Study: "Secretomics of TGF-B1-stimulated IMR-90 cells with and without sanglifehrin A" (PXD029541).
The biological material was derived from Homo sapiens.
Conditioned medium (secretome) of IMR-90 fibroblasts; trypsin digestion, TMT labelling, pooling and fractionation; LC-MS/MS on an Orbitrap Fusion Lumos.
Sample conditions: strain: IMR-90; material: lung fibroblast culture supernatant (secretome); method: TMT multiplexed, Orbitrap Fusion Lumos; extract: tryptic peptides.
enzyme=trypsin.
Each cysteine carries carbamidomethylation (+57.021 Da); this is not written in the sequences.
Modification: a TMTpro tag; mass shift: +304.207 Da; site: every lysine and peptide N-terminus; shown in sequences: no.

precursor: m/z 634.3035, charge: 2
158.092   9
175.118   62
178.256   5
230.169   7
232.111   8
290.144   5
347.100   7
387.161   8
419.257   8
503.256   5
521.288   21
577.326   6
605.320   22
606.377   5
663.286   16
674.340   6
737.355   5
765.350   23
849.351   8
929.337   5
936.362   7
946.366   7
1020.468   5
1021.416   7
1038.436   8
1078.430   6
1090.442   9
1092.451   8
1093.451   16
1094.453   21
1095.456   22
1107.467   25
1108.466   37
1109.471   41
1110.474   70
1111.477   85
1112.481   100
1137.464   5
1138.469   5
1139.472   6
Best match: NGECVNDR
How sure: 99%
Modifications: only the fixed ones | Calculated monoisotopic mass: 1266.5947 Da | Error: -1.8 ppm | Matched intensity: 25% | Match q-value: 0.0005 | Species: Homo sapiens | Measured neutral mass: 1266.592 Da | Residues whose order the peaks leave open: G2-E3, V5-N6
Peak identities: 158.092: y1-NH3+, 175.118: y1+, 290.144: y2+, 347.100: int. GEC, 387.161: y3-NH3+, 419.257: b1+, 503.256: y4+, 577.326: a3+, 605.320: b3+, 663.286: y5+, 737.355: a4+, 765.350: b4+, 849.351: y7+